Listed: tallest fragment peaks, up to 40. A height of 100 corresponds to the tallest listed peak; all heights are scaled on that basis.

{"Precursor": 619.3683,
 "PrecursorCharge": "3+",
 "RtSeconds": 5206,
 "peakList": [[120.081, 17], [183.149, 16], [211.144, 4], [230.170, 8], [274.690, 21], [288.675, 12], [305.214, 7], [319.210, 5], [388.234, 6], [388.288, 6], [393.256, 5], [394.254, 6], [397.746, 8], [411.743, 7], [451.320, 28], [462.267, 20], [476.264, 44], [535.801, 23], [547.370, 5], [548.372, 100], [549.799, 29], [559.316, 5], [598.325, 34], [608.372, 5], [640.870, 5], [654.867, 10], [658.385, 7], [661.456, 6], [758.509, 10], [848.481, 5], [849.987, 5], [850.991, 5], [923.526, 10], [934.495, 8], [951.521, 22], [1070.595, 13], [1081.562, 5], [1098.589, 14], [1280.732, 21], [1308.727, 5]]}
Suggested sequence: [TMTpro]-RDVFEFPLPK[TMTpro]
Match confidence: very high
Close rivals: none
Mods: a TMTpro tag on the N-terminus and a TMTpro tag on K10; Elemental formula: C76[13C]14H140N16[15N]4O21; Monoisotopic mass: 1855.0853 Da; From protein: Ankyrin repeat domain-containing protein 34A (Ankrd34a, Q5BJT1); Position in protein: 210-219; Protein's organism: Rattus norvegicus; Order taken from the database: R1-D2, V3-F4
Labelled peaks:
120.081,imm(F)
183.149,int PL-CO
211.144,int PL
274.690,y2 2+
288.675,b2 2+
305.214,tag ion
411.743,b4 2+
451.320,y1
476.264,b5 2+
548.372,y2
549.799,b6 2+
559.316,b2-NH3
598.325,b7 2+
654.867,b8 2+
658.385,b3-NH3
661.456,y3
758.509,y4
923.526,a5
934.495,b5-NH3
951.521,b5
1070.595,a6
1081.562,b6-NH3
1098.589,b6
1280.732,a8
1308.727,b8

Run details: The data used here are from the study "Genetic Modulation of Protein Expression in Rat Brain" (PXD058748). The specimen is from Rattus norvegicus. Sample conditions: material: whole brain. Digest: trypsin. Peptides were fragmented with HCD and the spectra were recorded on Orbitrap Fusion.